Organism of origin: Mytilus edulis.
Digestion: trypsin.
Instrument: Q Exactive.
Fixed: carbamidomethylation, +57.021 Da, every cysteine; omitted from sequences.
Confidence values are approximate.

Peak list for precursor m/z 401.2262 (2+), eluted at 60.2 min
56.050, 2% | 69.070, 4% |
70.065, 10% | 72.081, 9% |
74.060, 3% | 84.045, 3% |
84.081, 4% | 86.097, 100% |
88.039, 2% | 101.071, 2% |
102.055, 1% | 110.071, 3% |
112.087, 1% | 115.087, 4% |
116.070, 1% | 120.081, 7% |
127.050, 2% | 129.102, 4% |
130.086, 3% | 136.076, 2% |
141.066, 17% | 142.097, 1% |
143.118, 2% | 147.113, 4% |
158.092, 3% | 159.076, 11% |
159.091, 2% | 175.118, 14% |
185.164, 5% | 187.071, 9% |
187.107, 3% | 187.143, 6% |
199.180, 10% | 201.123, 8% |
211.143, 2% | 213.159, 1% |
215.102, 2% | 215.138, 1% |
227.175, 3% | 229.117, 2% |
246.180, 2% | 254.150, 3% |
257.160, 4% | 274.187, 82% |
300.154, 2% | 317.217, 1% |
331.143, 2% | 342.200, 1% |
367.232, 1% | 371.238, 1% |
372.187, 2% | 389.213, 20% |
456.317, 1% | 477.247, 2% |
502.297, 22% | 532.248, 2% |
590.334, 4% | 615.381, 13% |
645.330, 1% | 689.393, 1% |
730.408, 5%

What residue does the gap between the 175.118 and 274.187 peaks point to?
That is a gap of 99.069, so it matches valine (V) (residue mass 99.068).

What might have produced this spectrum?
1) ADIIDVR | 99%

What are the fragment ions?
ion	m/z
immonium V	72.081
immonium L/I	86.097
immonium D	88.039
immonium R-NH3	112.087
y1-NH3	158.092
a2	159.076
y1	175.118
b2	187.071
int. DV-CO	187.107
int. II-CO	199.180
int. DI-CO	201.123
int. DV	215.102
int. II	227.175
int. DI	229.117
y2-NH3	257.160
y2	274.187
b3	300.154
int. DII	342.200
y3-NH3	372.187
y3	389.213
y4	502.297
y5	615.381
y6	730.408

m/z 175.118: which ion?
m/z 175.118 is identified as y1, representing the last residue (R), charge 1+.